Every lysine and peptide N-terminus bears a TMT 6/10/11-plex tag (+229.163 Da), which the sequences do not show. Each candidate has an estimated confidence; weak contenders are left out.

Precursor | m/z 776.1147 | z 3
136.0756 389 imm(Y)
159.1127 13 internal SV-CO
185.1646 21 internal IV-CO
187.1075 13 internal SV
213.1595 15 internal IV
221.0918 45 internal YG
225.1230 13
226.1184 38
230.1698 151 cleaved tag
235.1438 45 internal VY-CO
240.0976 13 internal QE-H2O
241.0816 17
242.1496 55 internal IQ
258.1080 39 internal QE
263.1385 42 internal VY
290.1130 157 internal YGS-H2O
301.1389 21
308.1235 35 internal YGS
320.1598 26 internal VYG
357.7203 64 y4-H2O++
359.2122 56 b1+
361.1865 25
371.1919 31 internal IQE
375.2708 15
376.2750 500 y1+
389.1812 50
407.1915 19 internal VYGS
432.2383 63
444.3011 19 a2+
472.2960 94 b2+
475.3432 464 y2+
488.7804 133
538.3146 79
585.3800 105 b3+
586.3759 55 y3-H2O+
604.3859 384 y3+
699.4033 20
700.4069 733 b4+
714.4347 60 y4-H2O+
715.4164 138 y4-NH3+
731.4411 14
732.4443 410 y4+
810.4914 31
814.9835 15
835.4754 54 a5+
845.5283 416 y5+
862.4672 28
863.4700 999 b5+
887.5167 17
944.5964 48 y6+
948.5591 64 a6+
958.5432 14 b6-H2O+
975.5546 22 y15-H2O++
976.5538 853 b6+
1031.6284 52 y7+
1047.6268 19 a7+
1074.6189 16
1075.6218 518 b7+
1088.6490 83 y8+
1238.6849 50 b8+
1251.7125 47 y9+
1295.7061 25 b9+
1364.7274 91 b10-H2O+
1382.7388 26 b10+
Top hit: ELIDYIVYGSVIQEVK, probability 99%
PTMs: only the fixed ones
Molecular formula: C103[13C]8H178N20[15N]2O31
Calculated monoisotopic mass: 2325.3237 Da
Intensity explained: 93%
From protein: acetyl-CoA C-acyltransferase (Mtpbeta, O77466)
Residues: 86-101
Measured neutral mass: 2325.322 Da
Stretches of unproven order: none

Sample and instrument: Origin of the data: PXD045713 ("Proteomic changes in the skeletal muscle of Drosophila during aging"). This one is from Drosophila melanogaster. Sample conditions: run type: fraction series; strain: w1118; material: thorax (skeletal muscle), male; mixed conditions: age 1 week and 8 weeks; fraction: 6. Digest: trypsin. The fragmentation method was HCD, and the measurements were made on Orbitrap Fusion.